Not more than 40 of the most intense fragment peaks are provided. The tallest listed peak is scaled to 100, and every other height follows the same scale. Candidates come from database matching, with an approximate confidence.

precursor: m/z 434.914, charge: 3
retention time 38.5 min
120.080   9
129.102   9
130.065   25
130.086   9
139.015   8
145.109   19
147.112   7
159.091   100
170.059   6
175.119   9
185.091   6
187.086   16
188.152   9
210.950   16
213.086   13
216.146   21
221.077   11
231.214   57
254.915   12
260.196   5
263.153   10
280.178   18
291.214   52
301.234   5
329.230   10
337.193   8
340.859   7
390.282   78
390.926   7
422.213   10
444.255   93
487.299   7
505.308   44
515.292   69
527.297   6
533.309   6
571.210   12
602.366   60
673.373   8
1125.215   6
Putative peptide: [+144.1021]-AIDAWPDVK[+144.1021]
Confidence in the match: 0.99
Modified residues: an iTRAQ 4-plex tag on the N-terminus and an iTRAQ 4-plex tag on K9; Monoisotopic mass: 1301.7223 Da; Backbone bonds with an ion: 8 of 8; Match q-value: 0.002; Peptide ends: one end was not made by the enzyme
What each peak is: 159.091 Imm-W | 444.255 b3+ | 390.282 y2+ | 515.292 b4+ | 602.366 y4+ | 291.214 y1+ | 505.308 y3+ | 216.146 b1+ | 145.109 cleaved tag | 213.086 int PD | 329.230 b2+ | 188.152 a1+ | 487.299 y3-H2O+ | 185.091 int PD-CO | 301.234 a2+

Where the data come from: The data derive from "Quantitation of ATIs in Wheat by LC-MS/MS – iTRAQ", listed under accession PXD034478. The study's record names Triticum aestivum and Triticum turgidum subsp. durum. Sample conditions: material: wholemeal flour (grain); extract: total extractable protein (50% 1-propanol, Tris-HCl, DTT), tryptic peptides; itraq mix: control cultivar (114, 116) and ATI-silenced line (115, 117). The protease here was trypsin. Tandem mass spectra were obtained on Q Exactive HF.